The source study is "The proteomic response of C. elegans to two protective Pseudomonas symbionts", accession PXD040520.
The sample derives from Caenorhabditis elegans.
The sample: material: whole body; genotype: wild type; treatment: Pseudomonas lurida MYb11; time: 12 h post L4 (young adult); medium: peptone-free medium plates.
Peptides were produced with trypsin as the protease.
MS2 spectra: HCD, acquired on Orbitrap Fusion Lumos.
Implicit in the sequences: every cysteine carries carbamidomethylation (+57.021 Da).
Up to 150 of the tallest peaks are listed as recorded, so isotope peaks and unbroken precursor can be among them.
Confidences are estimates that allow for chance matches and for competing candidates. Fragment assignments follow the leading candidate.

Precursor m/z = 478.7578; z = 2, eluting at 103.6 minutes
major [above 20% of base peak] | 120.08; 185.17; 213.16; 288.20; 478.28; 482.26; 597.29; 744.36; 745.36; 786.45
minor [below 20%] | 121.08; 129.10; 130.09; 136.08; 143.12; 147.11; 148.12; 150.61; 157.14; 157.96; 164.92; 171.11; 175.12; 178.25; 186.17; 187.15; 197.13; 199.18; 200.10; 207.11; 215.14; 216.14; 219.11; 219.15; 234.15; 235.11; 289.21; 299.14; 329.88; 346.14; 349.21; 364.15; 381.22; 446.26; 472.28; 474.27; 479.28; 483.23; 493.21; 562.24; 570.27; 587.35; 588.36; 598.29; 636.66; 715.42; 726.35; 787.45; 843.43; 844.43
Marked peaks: 120.08 is immonium F, 121.08 is immonium F M+1, 129.10 is y1-H2O+, 130.09 is y1-NH3+, 147.11 is y1+, 148.12 is y1+ M+1, 185.17 is a2+, 186.17 is a2+ M+1, 207.11 is internal FS-CO, 213.16 is b2+, 216.14 is y2-H2O+, 234.15 is y2+, 235.11 is internal FS, 346.14 is internal FN[Deamidated]T-H2O, 364.15 is internal FN[Deamidated]T, 381.22 is y3+, 482.26 is y4+, 597.29 is y5+, 598.29 is y5+ M+1, 726.35 is y6-H2O+, 744.36 is y6+, 745.36 is y6+ M+1, 843.43 is y7+, 844.43 is y7+ M+1
Possible peptides:
1) LVFN[Deamidated]TFSK (prob. 0.99)
Mods: deamidation on N4
Formula: C46H69N9O13
Intensity explained: 63%
Bond coverage: 7 of 7
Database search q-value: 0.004
Source protein: 32 kDa GBP (lec-2, Q20684)
Protein's organism: Caenorhabditis elegans